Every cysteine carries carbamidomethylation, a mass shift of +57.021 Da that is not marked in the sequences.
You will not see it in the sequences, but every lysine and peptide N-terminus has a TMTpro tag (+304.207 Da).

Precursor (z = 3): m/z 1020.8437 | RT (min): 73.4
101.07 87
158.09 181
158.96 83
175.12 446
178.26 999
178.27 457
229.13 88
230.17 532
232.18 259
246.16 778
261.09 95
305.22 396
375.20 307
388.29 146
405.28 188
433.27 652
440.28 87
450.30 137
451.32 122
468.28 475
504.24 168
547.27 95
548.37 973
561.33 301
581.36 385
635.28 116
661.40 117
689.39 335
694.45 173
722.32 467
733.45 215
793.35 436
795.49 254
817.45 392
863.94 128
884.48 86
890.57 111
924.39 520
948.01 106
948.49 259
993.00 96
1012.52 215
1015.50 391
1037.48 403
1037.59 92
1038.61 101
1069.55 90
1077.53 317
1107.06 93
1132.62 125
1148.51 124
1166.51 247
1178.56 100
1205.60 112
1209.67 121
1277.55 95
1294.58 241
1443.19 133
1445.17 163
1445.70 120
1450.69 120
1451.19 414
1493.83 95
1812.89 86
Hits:
1. QQQQMEQEKQELMASMEEAR, confident
Modifications: only the fixed ones; Explained intensity: 51%; Bonds covered: 19 of 19; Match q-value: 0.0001; Protein match: Plectin (Plec, Q9QXS1); Protein's organism: Mus musculus; Residues whose order the peaks leave open: none
Ions assigned:
101.07 87 imm Q
158.09 181 y1-NH3
158.96 83 ?
175.12 446 y1
178.26 999 ?
178.27 457 ?
229.13 88 y2-NH3
230.17 532 ?
232.18 259 ?
246.16 778 y2
261.09 95 internal-ME
305.22 396 tag ion
375.20 307 y3
388.29 146 ?
405.28 188 a1
433.27 652 b1
440.28 87 ?
450.30 137 ?
451.32 122 ?
468.28 475 ?
504.24 168 y4
547.27 95 ?
548.37 973 ?
561.33 301 b2
581.36 385 ?
635.28 116 y5
661.40 117 a3
689.39 335 b3
694.45 173 ?
722.32 467 y6
733.45 215 ?
793.35 436 y7
795.49 254 ?
817.45 392 b4
863.94 128 y12(2+)
884.48 86 ?
890.57 111 ?
924.39 520 y8
948.01 106 b10(2+)
948.49 259 b5
993.00 96 ?
1012.52 215 b11(2+)
1015.50 391 ?
1037.48 403 y9
1037.59 92 ?
1038.61 101 ?
1069.55 90 ?
1077.53 317 b6
1107.06 93 ?
1132.62 125 ?
1148.51 124 y10-H2O
1166.51 247 y10
1178.56 100 ?
1205.60 112 b7
1209.67 121 ?
1277.55 95 y11-NH3
1294.58 241 y11
1443.19 133 ?
1445.17 163 ?
1445.70 120 ?
1450.69 120 ?
1451.19 414 ?
1493.83 95 ?
1812.89 86 ?
Probably co-isolated: YILTIENGVGQPK (2+, m/z 1020.60): y1 451.32, y2 548.37, b2 581.36, b3 694.45, y4 733.45, b4 795.49, y8 1132.62

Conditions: The sample was obtained from Mus musculus. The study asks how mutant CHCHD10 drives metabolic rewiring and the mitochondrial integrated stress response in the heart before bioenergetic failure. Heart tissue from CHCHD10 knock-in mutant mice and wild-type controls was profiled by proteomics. The sample: material: heart. Proteins were cut into peptides with trypsin. Instrument and fragmentation method: Orbitrap Fusion Lumos, HCD.